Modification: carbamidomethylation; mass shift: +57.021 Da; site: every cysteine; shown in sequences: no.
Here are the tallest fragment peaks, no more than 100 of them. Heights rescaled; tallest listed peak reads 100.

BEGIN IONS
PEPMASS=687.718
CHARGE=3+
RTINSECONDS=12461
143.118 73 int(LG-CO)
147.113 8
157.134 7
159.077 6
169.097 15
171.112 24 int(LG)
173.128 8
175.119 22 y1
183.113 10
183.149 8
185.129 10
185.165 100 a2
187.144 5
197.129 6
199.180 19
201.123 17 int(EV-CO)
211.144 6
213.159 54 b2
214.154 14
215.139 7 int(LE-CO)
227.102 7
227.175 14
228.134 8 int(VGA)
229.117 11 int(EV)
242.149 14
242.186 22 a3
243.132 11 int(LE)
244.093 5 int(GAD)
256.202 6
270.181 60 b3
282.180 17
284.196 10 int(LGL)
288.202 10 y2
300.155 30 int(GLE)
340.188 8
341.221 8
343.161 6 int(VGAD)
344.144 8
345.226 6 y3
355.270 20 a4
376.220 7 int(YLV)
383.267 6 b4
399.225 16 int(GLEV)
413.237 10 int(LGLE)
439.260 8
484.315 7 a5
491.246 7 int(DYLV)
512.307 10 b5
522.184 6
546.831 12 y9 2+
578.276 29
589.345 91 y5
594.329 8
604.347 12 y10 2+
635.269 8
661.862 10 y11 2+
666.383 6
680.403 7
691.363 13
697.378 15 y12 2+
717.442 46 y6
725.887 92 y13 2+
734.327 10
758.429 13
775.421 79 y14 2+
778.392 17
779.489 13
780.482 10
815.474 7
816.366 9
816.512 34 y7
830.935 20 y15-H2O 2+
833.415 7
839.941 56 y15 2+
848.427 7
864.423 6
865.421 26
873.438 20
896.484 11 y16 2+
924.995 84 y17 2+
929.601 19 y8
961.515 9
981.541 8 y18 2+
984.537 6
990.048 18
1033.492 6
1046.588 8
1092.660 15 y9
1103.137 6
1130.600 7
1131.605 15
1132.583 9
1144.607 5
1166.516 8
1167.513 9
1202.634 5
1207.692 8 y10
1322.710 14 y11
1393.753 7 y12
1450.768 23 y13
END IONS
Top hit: VLGLEVGADDYLVKPFGLR - high
Chemical formula: C96H153N23O27 | Monoisotopic mass: 2060.1306 Da | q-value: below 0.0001 | Precursor neutral mass: 2060.132 Da | Stretches of unproven order: P15-F16

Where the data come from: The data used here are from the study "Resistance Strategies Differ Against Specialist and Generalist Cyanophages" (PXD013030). Sample details: organism: Synechococcus; treatment: uninfected. The proteins were cleaved with trypsin. Fragmentation was carried out by HCD, with Q Exactive as the instrument.